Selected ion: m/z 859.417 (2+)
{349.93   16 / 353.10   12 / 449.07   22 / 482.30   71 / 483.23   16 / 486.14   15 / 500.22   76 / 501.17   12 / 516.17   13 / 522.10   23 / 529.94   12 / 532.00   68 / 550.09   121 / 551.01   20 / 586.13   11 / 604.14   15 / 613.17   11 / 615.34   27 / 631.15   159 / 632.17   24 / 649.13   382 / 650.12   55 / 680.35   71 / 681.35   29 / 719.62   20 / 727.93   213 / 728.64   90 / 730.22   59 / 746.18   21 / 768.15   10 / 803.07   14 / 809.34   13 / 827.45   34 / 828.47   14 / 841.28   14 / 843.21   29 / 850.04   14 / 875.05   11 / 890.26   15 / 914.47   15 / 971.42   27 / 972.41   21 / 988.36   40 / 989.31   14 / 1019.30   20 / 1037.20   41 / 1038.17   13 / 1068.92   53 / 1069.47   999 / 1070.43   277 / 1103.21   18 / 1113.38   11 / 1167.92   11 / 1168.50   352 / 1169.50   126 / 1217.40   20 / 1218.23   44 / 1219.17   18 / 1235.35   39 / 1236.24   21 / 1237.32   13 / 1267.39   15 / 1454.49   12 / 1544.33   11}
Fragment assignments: 500.22 y4; 615.34 y5; 730.22 y6; 843.21 y7; 1069.47 y9; 1168.50 y10; 550.09 b5; 649.13 b6; 746.18 b7; 988.36 b9; 1218.23 b11; 482.30 y4-H2O; 532.00 b5-H2O; 631.15 b6-H2O; 522.10 a5; 501.17 y4 isotope; 551.01 b5 isotope; 632.17 b6-H2O isotope; 650.12 b6 isotope; 989.31 b9 isotope; 1070.43 y9 isotope; 1169.50 y10 isotope; 1219.17 b11 isotope
Peptide candidates:
  AYDTVVPELDDPEVR: 99%
Elemental formula: C75H116N18O28 | Theoretical neutral mass: 1716.8206 Da | Intensity explained: 74% | Bonds covered: 7 of 14 | Taxon: Halobacterium salinarum | Measured neutral mass: 1716.819 Da | Peptide ends: one end was not made by the enzyme | Residues whose order the peaks leave open: A1-V5, P12-R15

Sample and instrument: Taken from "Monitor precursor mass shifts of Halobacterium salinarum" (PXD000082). The study's record names Halobacterium salinarum and Homo sapiens. Conditions of this sample: strain: NRC-1; material: gas vesicle-depleted cell lysate; medium: complex Halobacterium medium with trace metals (CM+). Digestion protease: trypsin. Fragment spectra were generated by CID and measured on LTQ Orbitrap. MS2 resolution: low (0.5 m/z tolerance).